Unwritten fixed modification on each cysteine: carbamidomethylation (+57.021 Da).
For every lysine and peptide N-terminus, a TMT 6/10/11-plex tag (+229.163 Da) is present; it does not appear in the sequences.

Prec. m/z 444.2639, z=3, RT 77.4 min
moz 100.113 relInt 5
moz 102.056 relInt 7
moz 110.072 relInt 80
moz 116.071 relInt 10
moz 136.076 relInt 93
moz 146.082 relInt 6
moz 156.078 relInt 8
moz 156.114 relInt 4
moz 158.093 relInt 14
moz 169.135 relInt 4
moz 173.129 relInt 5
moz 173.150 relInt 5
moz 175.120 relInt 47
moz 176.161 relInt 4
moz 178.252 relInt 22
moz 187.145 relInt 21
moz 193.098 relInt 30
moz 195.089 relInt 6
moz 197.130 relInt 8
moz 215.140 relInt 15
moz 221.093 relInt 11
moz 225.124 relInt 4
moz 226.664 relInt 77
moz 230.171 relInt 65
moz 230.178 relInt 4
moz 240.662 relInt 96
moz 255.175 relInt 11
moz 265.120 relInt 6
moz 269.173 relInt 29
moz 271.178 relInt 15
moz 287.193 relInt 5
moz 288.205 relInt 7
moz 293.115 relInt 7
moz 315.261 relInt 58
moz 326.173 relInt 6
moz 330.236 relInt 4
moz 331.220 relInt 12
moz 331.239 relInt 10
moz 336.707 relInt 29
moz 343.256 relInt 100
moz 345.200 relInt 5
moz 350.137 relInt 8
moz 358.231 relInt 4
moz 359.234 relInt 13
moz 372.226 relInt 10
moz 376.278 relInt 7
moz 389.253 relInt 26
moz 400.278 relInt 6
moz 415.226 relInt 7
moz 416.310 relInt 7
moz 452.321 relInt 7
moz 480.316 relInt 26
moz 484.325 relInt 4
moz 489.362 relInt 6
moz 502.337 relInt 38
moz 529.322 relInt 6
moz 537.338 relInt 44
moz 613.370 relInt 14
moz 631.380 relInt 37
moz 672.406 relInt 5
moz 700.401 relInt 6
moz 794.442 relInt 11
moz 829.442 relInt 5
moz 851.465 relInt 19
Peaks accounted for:
* 102.056 = Imm-E
* 110.072 = Imm-H
* 136.076 = Imm-Y
* 158.093 = y(1)-NH3
* 175.120 = y(1)
* 187.145 = internal LT-CO
* 193.098 = internal GY-CO
* 195.089 = internal HG
* 197.130 = internal LT-H2O
* 215.140 = internal LT
* 221.093 = internal GY
* 230.171 = whole tag
* 240.662 = b(2) 2+
* 265.120 = internal YE-CO
* 269.173 = b(3) 2+
* 271.178 = y(2)-NH3
* 288.205 = y(2)
* 293.115 = internal YE
* 315.261 = a(1)
* 343.256 = b(1)
* 350.137 = internal GYE
* 372.226 = y(3)-NH3
* 389.253 = y(3)
* 415.226 = b(5) 2+
* 452.321 = a(2)
* 480.316 = b(2)
* 484.325 = y(4)-H2O
* 502.337 = y(4)
* 537.338 = b(3)
* 613.370 = y(5)-H2O
* 631.380 = y(5)
* 672.406 = a(4)
* 700.401 = b(4)
* 794.442 = y(6)
* 829.442 = b(5)
* 851.465 = y(7)
Peptide call: IHGYELTLR (almost certain)
Chemical formula: C58[13C]4H100N15[15N]O16 | Theoretical neutral mass: 1329.7608 Da | Precursor mass error: +6.8 ppm | Explained intensity: 77% | Bond coverage: 8 of 8 | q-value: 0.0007 | Taxon: Desulfitobacterium hafniense | Neutral mass: 1329.770 Da | Order not shown by the fragments: none

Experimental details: Biological source: Desulfitobacterium hafniense DCB-2. Recorded for this sample: strain: DCB-2; material: cells; extract: OFF-Gel peptide fraction; fraction: 10. Proteins were subjected to digestion with trypsin. The instrument in this experiment was Orbitrap Fusion Lumos; ions were fragmented by HCD.